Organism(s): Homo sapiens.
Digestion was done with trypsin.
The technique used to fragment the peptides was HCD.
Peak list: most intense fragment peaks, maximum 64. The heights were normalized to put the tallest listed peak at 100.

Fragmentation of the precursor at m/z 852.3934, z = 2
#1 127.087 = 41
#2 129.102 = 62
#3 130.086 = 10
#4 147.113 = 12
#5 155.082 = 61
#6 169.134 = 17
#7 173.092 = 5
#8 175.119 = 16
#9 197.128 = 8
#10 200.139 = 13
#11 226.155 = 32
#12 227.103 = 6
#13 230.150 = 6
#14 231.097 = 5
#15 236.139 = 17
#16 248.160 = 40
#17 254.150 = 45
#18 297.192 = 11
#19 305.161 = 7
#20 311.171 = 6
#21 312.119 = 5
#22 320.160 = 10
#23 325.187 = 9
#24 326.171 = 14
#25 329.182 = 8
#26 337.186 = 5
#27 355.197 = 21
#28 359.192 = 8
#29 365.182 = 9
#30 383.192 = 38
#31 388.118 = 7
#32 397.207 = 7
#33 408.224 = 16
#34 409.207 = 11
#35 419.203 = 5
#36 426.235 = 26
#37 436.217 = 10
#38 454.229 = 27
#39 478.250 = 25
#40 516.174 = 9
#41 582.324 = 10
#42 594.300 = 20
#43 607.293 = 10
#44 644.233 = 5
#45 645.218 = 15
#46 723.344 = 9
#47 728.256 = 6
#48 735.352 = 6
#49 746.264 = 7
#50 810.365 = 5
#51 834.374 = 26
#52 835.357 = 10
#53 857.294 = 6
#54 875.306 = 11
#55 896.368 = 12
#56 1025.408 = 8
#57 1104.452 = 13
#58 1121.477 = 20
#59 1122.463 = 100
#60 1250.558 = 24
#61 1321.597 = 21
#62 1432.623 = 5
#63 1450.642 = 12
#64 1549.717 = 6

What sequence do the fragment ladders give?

Precursor m/z 852.3934, charge 2+, neutral mass 1702.772 Da.

Reading the y ions from the C-terminus, with water plus a proton (19.018) as the start:
y1 147.113: +128.095 = K
y2 248.160: +101.047 = T
y4 478.250: +230.090 = a gap that may be E + T, or M + V (this step gives no order)
y5 607.293: +129.043 = E
y7 896.368: +289.075 = a gap that may be C(+57.02) + E (this step gives no order)
y8 1025.408: +129.040 = E
y9 1122.463: +97.055 = P
y10 1250.558: +128.095 = K
y11 1321.597: +71.039 = A
y12 1450.642: +129.045 = E
y13 1549.717: +99.075 = V
Whole peptide (MH+) minus the last y ion: 154.06 = a gap that may be G + P (this step gives no order)

b fragments, read from the N-terminus, starting with one proton (1.007):
b2 155.082: +154.075 = a gap that may be G + P (this step gives no order)
b3 254.150: +99.068 = V
b4 383.192: +129.042 = E
b5 454.229: +71.037 = A
b6 582.324: +128.095 = K

Combined: [154.075]VEAKPE[289.075]E[230.090]TK. These steps give only the mass of each gap.

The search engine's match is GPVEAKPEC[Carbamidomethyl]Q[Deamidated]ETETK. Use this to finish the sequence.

154.075 Da is GP, whose residues add up to 154.074.
289.075 Da is C[Carbamidomethyl]Q[Deamidated], whose residues add up to 289.073.
230.090 Da is TE, whose residues add up to 230.090.
Calculated mass 1702.772 Da; observed 1702.772 Da.

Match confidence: 99%
Interpreted peaks: y1 at 147.113 | y2 at 248.160 | y4 at 478.250 | y5 at 607.293 | y7 at 896.368 | y8 at 1025.408 | y9 at 1122.463 | y10 at 1250.558 | y11 at 1321.597 | y12 at 1450.642 | y13 at 1549.717 | b2 at 155.082 | b3 at 254.150 | b4 at 383.192 | b5 at 454.229 | b6 at 582.324 | y1-H2O at 129.102 | y1-NH3 at 130.086 | y2-H2O at 230.150 | y3-H2O at 359.192 | y9-H2O at 1104.452 | y12-H2O at 1432.623 | b3-H2O at 236.139 | b4-H2O at 365.182 | b5-H2O at 436.217 | a2 at 127.087 | a3 at 226.155 | a4 at 355.197 | a5 at 426.235 | internal PV-CO at 169.134 | internal PV at 197.128 | internal AK at 200.139 | internal PE at 227.103 | internal ET at 231.097 | internal AKP at 297.192 | internal EAK-H2O at 311.171 | internal PVE at 326.171 | internal EAK at 329.182 | internal PVEA at 397.207 | internal PEC[Carbamidomethyl]Q[Deamidated] at 516.174 | internal PEC[Carbamidomethyl]Q[Deamidated]E at 645.218 | internal PEC[Carbamidomethyl]Q[Deamidated]ET at 746.264